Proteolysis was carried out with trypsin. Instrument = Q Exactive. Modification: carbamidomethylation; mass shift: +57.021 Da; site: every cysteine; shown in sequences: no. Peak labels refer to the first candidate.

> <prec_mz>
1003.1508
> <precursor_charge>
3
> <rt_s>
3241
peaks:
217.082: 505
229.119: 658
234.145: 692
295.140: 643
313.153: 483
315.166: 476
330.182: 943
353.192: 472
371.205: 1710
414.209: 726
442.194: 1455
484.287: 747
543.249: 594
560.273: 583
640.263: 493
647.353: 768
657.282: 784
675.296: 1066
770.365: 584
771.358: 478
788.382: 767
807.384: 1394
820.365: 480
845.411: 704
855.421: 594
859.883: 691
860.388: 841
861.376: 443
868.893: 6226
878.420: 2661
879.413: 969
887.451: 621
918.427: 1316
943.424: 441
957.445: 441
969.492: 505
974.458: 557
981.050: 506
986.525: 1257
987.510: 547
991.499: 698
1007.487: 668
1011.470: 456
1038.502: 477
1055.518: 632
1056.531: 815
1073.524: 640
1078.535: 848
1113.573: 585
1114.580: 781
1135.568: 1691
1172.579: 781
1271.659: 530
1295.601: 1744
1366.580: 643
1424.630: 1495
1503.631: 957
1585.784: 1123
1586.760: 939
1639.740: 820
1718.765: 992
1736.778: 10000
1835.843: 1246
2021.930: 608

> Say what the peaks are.
| m/z | ion |
|---|---|
| 234.15 | y2+ +SK |
| 371.21 | y3+ +H |
| 484.29 | y4+ +L |
| 647.35 | y5+ +Y |
| 807.38 | y6+ +C |
| 878.42 | y7+ +A |
| 991.50 | y8+ +I |
| 1078.54 | y9+ +S |
| 1135.57 | y10+ +G |
| 1295.60 | y11+ +C |
| 1424.63 | y12+ +E |
| 1639.74 | y14+ +SQ |
| 820.37 | y14++ |
| 1736.78 | y15+ +P |
| 868.89 | y15++ |
| 1835.84 | y16+ +V |
| 918.43 | y16++ |
| 2021.93 | y17+ +W |
| 1011.47 | y17++ |
| 986.53 | b10+ |
| 1271.66 | b12+ +WV |
| 353.19 | y3-H2O+ |
| 1718.77 | y15-H2O+ |
| 859.88 | y15-H2O++ |
| 860.39 | y15-NH3++ |
| 855.42 | b9-H2O+ |
| 969.49 | b10-NH3+ |
| 217.08 | internal-DT |
| 229.12 | internal-LD |
| 295.14 | internal-PSQ-H2O |
| 313.15 | internal-PSQ |
| 315.17 | internal-SNL |
| 442.19 | internal-PSQE |

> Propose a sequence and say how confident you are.
1. VVLDTGSSNLWVPSQECGSIACYLHSK [confident]

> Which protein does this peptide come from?
Peptidase A1 domain-containing protein (FUG_LOCUS296805, A0A4V6J9D1, Gibberella zeae), residues 101 to 127.